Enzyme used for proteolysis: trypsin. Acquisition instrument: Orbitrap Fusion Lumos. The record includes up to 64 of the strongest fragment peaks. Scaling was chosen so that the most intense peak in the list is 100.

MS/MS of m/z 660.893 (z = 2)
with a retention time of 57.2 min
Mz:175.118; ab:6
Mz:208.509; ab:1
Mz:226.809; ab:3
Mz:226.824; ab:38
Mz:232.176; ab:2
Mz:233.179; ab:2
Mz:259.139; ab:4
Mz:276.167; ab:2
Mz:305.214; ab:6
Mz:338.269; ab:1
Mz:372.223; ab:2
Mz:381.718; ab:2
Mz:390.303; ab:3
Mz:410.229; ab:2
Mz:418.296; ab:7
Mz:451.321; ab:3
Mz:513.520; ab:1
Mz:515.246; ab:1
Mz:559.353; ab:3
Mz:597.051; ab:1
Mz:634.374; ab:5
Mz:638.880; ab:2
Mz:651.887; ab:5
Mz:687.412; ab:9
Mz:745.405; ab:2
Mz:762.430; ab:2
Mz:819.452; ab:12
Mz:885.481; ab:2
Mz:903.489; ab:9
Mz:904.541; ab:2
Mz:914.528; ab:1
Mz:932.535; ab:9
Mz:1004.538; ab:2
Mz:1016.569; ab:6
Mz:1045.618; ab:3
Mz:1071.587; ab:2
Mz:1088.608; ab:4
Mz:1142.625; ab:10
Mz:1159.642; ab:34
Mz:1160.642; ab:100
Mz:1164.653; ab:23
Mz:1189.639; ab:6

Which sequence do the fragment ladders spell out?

The precursor m/z of 660.893 at charge 2+ translates to a neutral mass of 1319.771 Da.

y ladder as read from the C-terminus, with water plus a proton (19.018) as the base:
y1 175.118: +156.100 = R
y2 276.167: +101.049 = T
y 559.353: +283.186 = an unresolved gap
y 687.412: +128.059 = Q
y 903.489: +216.077 = a gap consistent with C + L/I, or D + T, or E + S
From the last y ion to the whole peptide (MH+): 417.29 = L/I with the terminal +304.21

b series read N-terminus first; origin at a proton (1.007):
b1 418.296: +417.289 = L/I with the terminal +304.21
b3 634.374: +216.078 = a gap consistent with C + L/I, or D + T, or E + S
b4 762.430: +128.056 = Q
b5 819.452: +57.022 = G
b6 932.535: +113.083 = L/I
b7 1045.618: +113.083 = L/I
What remains between the final b ion and the whole peptide (MH+, less water)? 257.15 = a gap consistent with R + T

Result: [+304.2071]-L{216.078}QGLLTR, incomplete where a mass is shown. Read L as L or I.

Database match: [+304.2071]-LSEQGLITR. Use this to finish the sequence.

Gap 216.078 -> SE (216.075)
Peptide mass: 1319.773 Da (calculated).

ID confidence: firm, 99%
Peak assignments:
ion	m/z
y1	175.118
y2-17	259.139
y2	276.167
tag ion	305.214
y3-17	372.223
a1	390.303
b1	418.296
y5	559.353
b3	634.374
p-18^2	651.887
y6	687.412
b4-17	745.405
b4	762.430
b5	819.452
y8-18	885.481
y8	903.489
a6	904.541
b6-18	914.528
b6	932.535
b7	1045.618